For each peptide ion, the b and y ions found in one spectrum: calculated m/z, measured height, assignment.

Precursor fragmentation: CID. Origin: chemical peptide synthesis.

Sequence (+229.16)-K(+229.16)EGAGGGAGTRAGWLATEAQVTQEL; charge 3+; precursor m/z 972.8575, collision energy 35
[
490.251, Intensität 33 = y_4+
508.300, Intensität 11 = b_7++
543.819, Intensität 22 = b_8++
572.330, Intensität 22 = b_9++
587.428, Intensität 22 = b_1+
589.319, Intensität 11 = y_5+
700.904, Intensität 66 = b_11++
716.471, Intensität 22 = b_2+
717.378, Intensität 22 = y_6+
736.423, Intensität 33 = b_12++
764.933, Intensität 44 = b_13++
773.492, Intensität 11 = b_3+
788.415, Intensität 22 = y_7+
857.973, Intensität 176 = b_14++
901.551, Intensität 22 = b_5+
914.515, Intensität 461 = b_15++
915.971, Intensität 55 = y_17++
917.457, Intensität 33 = y_8+
950.034, Intensität 154 = b_16++
951.489, Intensität 44 = y_18++
958.572, Intensität 22 = b_6+
1000.558, Intensität 165 = b_17++
1018.505, Intensität 22 = y_9+
1065.079, Intensität 450 = b_18++
1086.631, Intensität 44 = b_8+
1089.542, Intensität 22 = y_10+
1100.597, Intensität 417 = b_19++
1164.627, Intensität 890 = b_20++
1165.572, Intensität 176 = y_24++
1214.161, Intensität 1000 = b_21++
1244.700, Intensität 11 = b_10+
1264.685, Intensität 341 = b_22++
1328.714, Intensität 165 = b_23++
1393.235, Intensität 22 = b_24++
]

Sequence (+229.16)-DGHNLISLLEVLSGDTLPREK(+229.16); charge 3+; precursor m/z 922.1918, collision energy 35
[
270.142, Intensität 20 = b_3++
327.164, Intensität 265 = b_4++
331.213, Intensität 31 = y_3++
345.197, Intensität 184 = b_1+
376.276, Intensität 326 = y_1+
379.740, Intensität 82 = y_4++
383.706, Intensität 286 = b_5++
402.219, Intensität 82 = b_2+
436.282, Intensität 41 = y_5++
440.248, Intensität 245 = b_6++
483.764, Intensität 143 = b_7++
486.806, Intensität 1000 = y_6++
505.318, Intensität 122 = y_2+
539.278, Intensität 194 = b_3+
540.306, Intensität 184 = b_8++
544.319, Intensität 92 = y_7++
572.830, Intensität 102 = y_8++
596.848, Intensität 265 = b_9++
616.346, Intensität 143 = y_9++
653.320, Intensität 235 = b_4+
661.419, Intensität 602 = y_3+
672.888, Intensität 122 = y_10++
710.904, Intensität 296 = b_11++
722.422, Intensität 255 = y_11++
758.472, Intensität 388 = y_4+
766.405, Intensität 326 = b_5+
767.446, Intensität 163 = b_12++
786.943, Intensität 153 = y_12++
810.962, Intensität 92 = b_13++
839.472, Intensität 71 = b_14++
843.485, Intensität 245 = y_13++
871.556, Intensität 245 = y_5+
879.489, Intensität 653 = b_6+
896.986, Intensität 92 = b_15++
900.027, Intensität 775 = y_14++
943.543, Intensität 326 = y_15++
947.510, Intensität 112 = b_16++
966.521, Intensität 122 = b_7+
972.604, Intensität 296 = y_6+
1000.085, Intensität 173 = y_16++
1004.052, Intensität 61 = b_17++
1052.578, Intensität 82 = b_18++
1056.628, Intensität 133 = y_17++
1079.605, Intensität 163 = b_8+
1087.631, Intensität 153 = y_7+
1113.649, Intensität 306 = y_18++
1130.629, Intensität 112 = b_19++
1144.652, Intensität 367 = y_8+
1182.178, Intensität 122 = y_19++
1192.689, Intensität 122 = b_9+
1195.150, Intensität 224 = b_20++
1210.689, Intensität 490 = y_20++
1231.684, Intensität 510 = y_9+
1321.731, Intensität 122 = b_10+
1344.768, Intensität 265 = y_10+
1420.800, Intensität 82 = b_11+
1443.837, Intensität 133 = y_11+
1533.884, Intensität 51 = b_12+
1572.879, Intensität 112 = y_12+
1620.916, Intensität 10 = b_13+
1685.964, Intensität 143 = y_13+
1792.964, Intensität 153 = b_15+
1799.048, Intensität 10 = y_14+
1886.080, Intensität 31 = y_15+
]

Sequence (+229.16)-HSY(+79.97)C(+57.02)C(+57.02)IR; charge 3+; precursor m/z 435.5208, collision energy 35
[
175.119, Intensität 140 = y_1+
184.118, Intensität 40 = b_1++
227.634, Intensität 30 = b_2++
288.203, Intensität 90 = y_2+
304.636, Intensität 50 = y_4++
349.149, Intensität 160 = b_3++
367.229, Intensität 320 = b_1+
426.151, Intensität 600 = y_5++
429.164, Intensität 1000 = b_4++
448.234, Intensität 110 = y_3+
454.261, Intensität 130 = b_2+
469.667, Intensität 230 = y_6++
509.180, Intensität 40 = b_5++
565.722, Intensität 90 = b_6++
608.264, Intensität 310 = y_4+
697.291, Intensität 30 = b_3+
851.294, Intensität 40 = y_5+
]

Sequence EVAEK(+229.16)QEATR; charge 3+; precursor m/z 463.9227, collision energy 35
[
175.119, Intensität 270 = y_1+
229.118, Intensität 70 = b_2+
238.627, Intensität 20 = y_4++
276.167, Intensität 190 = y_2+
300.155, Intensität 50 = b_3+
302.656, Intensität 160 = y_5++
347.204, Intensität 940 = y_3+
393.732, Intensität 180 = b_5++
429.198, Intensität 110 = b_4+
457.761, Intensität 450 = b_6++
476.246, Intensität 860 = y_4+
481.285, Intensität 980 = y_6++
522.282, Intensität 160 = b_7++
545.806, Intensität 280 = y_7++
557.801, Intensität 40 = b_8++
581.325, Intensität 590 = y_8++
604.305, Intensität 1000 = y_5+
608.325, Intensität 120 = b_9++
630.859, Intensität 60 = y_9++
786.456, Intensität 230 = b_5+
]

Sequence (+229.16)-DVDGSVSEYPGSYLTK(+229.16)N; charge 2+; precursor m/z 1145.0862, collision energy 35
[
345.197, Intensität 80 = b_1+
444.266, Intensität 70 = b_2+
490.319, Intensität 50 = y_2+
559.292, Intensität 870 = b_3+
591.366, Intensität 100 = y_3+
616.314, Intensität 60 = b_4+
703.346, Intensität 190 = b_5+
704.450, Intensität 150 = y_4+
802.414, Intensität 210 = b_6+
865.944, Intensität 30 = y_14++
867.514, Intensität 70 = y_5+
889.446, Intensität 120 = b_7+
954.546, Intensität 50 = y_6+
972.991, Intensität 30 = y_16++
1011.567, Intensität 70 = y_7+
1018.489, Intensität 590 = b_8+
1079.059, Intensität 300 = b_16++
1108.620, Intensität 1000 = y_8+
1181.552, Intensität 640 = b_9+
1271.683, Intensität 390 = y_9+
1278.605, Intensität 20 = b_10+
1335.627, Intensität 30 = b_11+
1400.726, Intensität 80 = y_10+
1422.659, Intensität 30 = b_12+
1487.758, Intensität 290 = y_11+
1585.722, Intensität 50 = b_13+
1586.826, Intensität 80 = y_12+
1673.858, Intensität 30 = y_13+
1698.806, Intensität 50 = b_14+
1730.880, Intensität 460 = y_14+
1799.854, Intensität 20 = b_15+
1845.907, Intensität 50 = y_15+
1944.975, Intensität 30 = y_16+
]

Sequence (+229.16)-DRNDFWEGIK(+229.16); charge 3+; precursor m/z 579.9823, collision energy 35
[
251.153, Intensität 50 = b_2++
273.694, Intensität 30 = y_3++
308.174, Intensität 80 = b_3++
345.197, Intensität 90 = b_1+
365.688, Intensität 1000 = b_4++
376.276, Intensität 260 = y_1+
439.222, Intensität 100 = b_5++
489.360, Intensität 90 = y_2+
501.298, Intensität 30 = b_2+
532.262, Intensität 190 = b_6++
546.381, Intensität 550 = y_3+
562.303, Intensität 20 = y_7++
596.783, Intensität 440 = b_7++
625.294, Intensität 140 = b_8++
675.424, Intensität 220 = y_4+
681.836, Intensität 110 = b_9++
697.375, Intensität 110 = y_9++
730.368, Intensität 50 = b_4+
861.503, Intensität 120 = y_5+
877.437, Intensität 40 = b_5+
1008.572, Intensität 370 = y_6+
1063.516, Intensität 20 = b_6+
1192.558, Intensität 10 = b_7+
1237.641, Intensität 10 = y_8+
1249.580, Intensität 20 = b_8+
1362.664, Intensität 10 = b_9+
]

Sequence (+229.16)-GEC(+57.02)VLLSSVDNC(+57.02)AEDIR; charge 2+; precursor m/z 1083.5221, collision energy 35
[
403.230, Intensität 40 = y_3+
416.234, Intensität 120 = b_2+
532.273, Intensität 20 = y_4+
576.265, Intensität 160 = b_3+
603.310, Intensität 20 = y_5+
675.333, Intensität 300 = b_4+
746.359, Intensität 30 = y_13++
763.340, Intensität 50 = y_6+
788.417, Intensität 420 = b_5+
877.383, Intensität 1000 = y_7+
901.501, Intensität 530 = b_6+
988.534, Intensität 200 = b_7+
992.410, Intensität 160 = y_8+
1091.479, Intensität 40 = y_9+
1174.634, Intensität 70 = b_9+
1178.511, Intensität 230 = y_10+
1265.543, Intensität 420 = y_11+
1289.661, Intensität 870 = b_10+
1378.627, Intensität 240 = y_12+
1403.704, Intensität 60 = b_11+
1491.711, Intensität 240 = y_13+
1563.734, Intensität 30 = b_12+
1590.779, Intensität 100 = y_14+
1634.772, Intensität 20 = b_13+
1750.810, Intensität 90 = y_15+
1763.814, Intensität 100 = b_14+
1878.841, Intensität 590 = b_15+
1879.852, Intensität 620 = y_16+
1991.925, Intensität 70 = b_16+
]

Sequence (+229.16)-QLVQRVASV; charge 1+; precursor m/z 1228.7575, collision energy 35
[
358.229, Intensität 169 = b_1+
471.313, Intensität 525 = b_2+
531.325, Intensität 85 = y_5+
570.381, Intensität 898 = b_3+
659.383, Intensität 136 = y_6+
698.440, Intensität 729 = b_4+
758.452, Intensität 136 = y_7+
854.541, Intensität 1000 = b_5+
871.536, Intensität 237 = y_8+
953.609, Intensität 271 = b_6+
1024.646, Intensität 322 = b_7+
1111.678, Intensität 831 = b_8+
]

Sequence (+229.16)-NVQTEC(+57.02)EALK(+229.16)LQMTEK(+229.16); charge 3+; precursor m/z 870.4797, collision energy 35
[
344.213, Intensität 190 = b_1+
376.276, Intensität 310 = y_1+
443.282, Intensität 160 = b_2+
489.778, Intensität 10 = y_6++
505.318, Intensität 170 = y_2+
571.340, Intensität 200 = b_3+
606.366, Intensität 250 = y_3+
668.407, Intensität 220 = y_7++
672.388, Intensität 80 = b_4+
724.949, Intensität 200 = y_8++
737.406, Intensität 370 = y_4+
760.468, Intensität 380 = y_9++
801.430, Intensität 200 = b_5+
816.445, Intensität 1000 = b_10++
824.989, Intensität 130 = y_10++
872.987, Intensität 50 = b_11++
905.004, Intensität 150 = y_11++
937.016, Intensität 600 = b_12++
961.461, Intensität 90 = b_6+
969.526, Intensität 160 = y_12++
978.549, Intensität 420 = y_6+
1002.537, Intensität 270 = b_13++
1020.049, Intensität 320 = y_13++
1053.060, Intensität 140 = b_14++
1084.079, Intensität 280 = y_14++
1090.504, Intensität 220 = b_7+
1117.582, Intensität 340 = b_15++
1133.613, Intensität 290 = y_15++
1161.541, Intensität 210 = b_8+
1274.625, Intensität 150 = b_9+
1335.807, Intensität 70 = y_7+
1448.891, Intensität 20 = y_8+
1519.928, Intensität 20 = y_9+
1631.883, Intensität 10 = b_10+
1744.967, Intensität 10 = b_11+
]

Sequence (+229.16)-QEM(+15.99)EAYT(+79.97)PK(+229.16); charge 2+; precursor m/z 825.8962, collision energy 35
[
358.229, Intensität 20 = b_1+
376.276, Intensität 50 = y_1+
473.328, Intensität 1000 = y_2+
487.271, Intensität 40 = b_2+
634.307, Intensität 10 = b_3+
654.343, Intensität 10 = y_3+
763.349, Intensität 50 = b_4+
834.386, Intensität 20 = b_5+
888.443, Intensität 20 = y_5+
997.450, Intensität 50 = b_6+
1017.486, Intensität 90 = y_6+
1164.521, Intensität 10 = y_7+
]

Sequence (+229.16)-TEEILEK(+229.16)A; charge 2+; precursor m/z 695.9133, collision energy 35
[
331.218, Intensität 200 = b_1+
345.223, Intensität 20 = y_4++
401.765, Intensität 10 = y_5++
447.313, Intensität 820 = y_2+
460.260, Intensität 490 = b_2+
576.355, Intensität 440 = y_3+
589.303, Intensität 1000 = b_3+
651.389, Intensität 770 = b_7++
689.440, Intensität 390 = y_4+
702.387, Intensität 330 = b_4+
802.524, Intensität 580 = y_5+
815.471, Intensität 430 = b_5+
931.566, Intensität 490 = y_6+
944.514, Intensität 670 = b_6+
1060.609, Intensität 290 = y_7+
]

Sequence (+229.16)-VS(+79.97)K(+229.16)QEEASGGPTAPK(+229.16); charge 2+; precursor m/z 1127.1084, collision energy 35
[
329.239, Intensität 20 = b_1+
376.276, Intensität 90 = y_1+
472.274, Intensität 60 = y_8++
473.328, Intensität 1000 = y_2+
496.237, Intensität 10 = b_2+
544.366, Intensität 170 = y_3+
645.413, Intensität 10 = y_4+
655.841, Intensität 10 = b_7++
742.466, Intensität 150 = y_5+
756.379, Intensität 20 = b_10++
799.488, Intensität 170 = y_6+
853.495, Intensität 10 = b_3+
855.429, Intensität 30 = b_12++
856.509, Intensität 230 = y_7+
879.494, Intensität 150 = y_13++
890.948, Intensität 80 = b_13++
939.474, Intensität 400 = b_14++
943.541, Intensität 190 = y_8+
962.993, Intensität 150 = y_14++
981.553, Intensität 60 = b_4+
1014.578, Intensität 280 = y_9+
1110.596, Intensität 110 = b_5+
1143.621, Intensität 150 = y_10+
1239.639, Intensität 120 = b_6+
1272.663, Intensität 90 = y_11+
1310.676, Intensität 80 = b_7+
1397.708, Intensität 20 = b_8+
1400.722, Intensität 50 = y_12+
1454.729, Intensität 60 = b_9+
1511.751, Intensität 80 = b_10+
1608.803, Intensität 10 = b_11+
1709.851, Intensität 20 = b_12+
1757.980, Intensität 100 = y_13+
1780.888, Intensität 230 = b_13+
]

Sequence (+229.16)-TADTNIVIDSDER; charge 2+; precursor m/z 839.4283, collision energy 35
[
304.162, Intensität 750 = y_2+
331.218, Intensität 100 = b_1+
402.255, Intensität 650 = b_2+
419.188, Intensität 50 = y_3+
473.746, Intensität 50 = y_8++
506.221, Intensität 850 = y_4+
517.282, Intensität 1000 = b_3+
618.330, Intensität 150 = b_4+
621.247, Intensität 100 = y_5+
674.323, Intensität 50 = y_12++
732.373, Intensität 350 = b_5+
734.332, Intensität 200 = y_6+
845.457, Intensität 250 = b_6+
944.525, Intensität 400 = b_7+
946.484, Intensität 150 = y_8+
1057.609, Intensität 250 = b_8+
1060.527, Intensität 100 = y_9+
1161.575, Intensität 800 = y_10+
1172.636, Intensität 1000 = b_9+
1259.668, Intensität 100 = b_10+
1276.602, Intensität 100 = y_11+
1347.639, Intensität 150 = y_12+
1374.695, Intensität 700 = b_11+
1503.738, Intensität 150 = b_12+
]